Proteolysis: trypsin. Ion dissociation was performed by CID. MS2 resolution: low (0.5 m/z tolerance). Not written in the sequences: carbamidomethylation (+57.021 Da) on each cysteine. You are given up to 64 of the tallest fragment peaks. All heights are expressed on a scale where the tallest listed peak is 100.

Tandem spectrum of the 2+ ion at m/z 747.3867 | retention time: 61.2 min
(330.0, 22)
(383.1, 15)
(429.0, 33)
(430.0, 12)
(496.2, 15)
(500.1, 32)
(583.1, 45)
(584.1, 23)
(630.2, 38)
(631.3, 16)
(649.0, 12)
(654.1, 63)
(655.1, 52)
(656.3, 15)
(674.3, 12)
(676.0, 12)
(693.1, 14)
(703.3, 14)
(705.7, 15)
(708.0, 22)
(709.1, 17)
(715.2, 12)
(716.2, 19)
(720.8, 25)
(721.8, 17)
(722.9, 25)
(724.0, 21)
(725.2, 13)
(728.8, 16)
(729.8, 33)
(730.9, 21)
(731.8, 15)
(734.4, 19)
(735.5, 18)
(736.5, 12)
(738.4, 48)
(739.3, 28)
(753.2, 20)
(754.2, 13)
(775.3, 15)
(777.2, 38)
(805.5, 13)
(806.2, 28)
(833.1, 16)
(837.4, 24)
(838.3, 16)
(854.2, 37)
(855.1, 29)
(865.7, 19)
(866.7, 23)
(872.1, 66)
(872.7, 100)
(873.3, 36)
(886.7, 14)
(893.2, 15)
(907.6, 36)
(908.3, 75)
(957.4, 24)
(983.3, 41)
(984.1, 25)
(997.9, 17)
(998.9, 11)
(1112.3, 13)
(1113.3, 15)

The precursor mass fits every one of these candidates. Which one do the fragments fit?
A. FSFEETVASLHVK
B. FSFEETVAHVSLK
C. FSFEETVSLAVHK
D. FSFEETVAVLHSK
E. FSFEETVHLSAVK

A: FSFEETVASLHVK. Matched ions (b and y): 11 for A, 8 for B, 8 for C, 9 for D and 7 for E.

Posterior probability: 0.99
Ions assigned: 383.1 y3; 496.2 y4; 583.1 y5; 584.1 y5 M+1; 630.2 y11^2; 654.1 y6; 738.4 prec-H2O^2; 753.2 y7; 854.2 y8; 893.2 b8-H2O; 983.3 y9; 984.1 y9 M+1; 1112.3 y10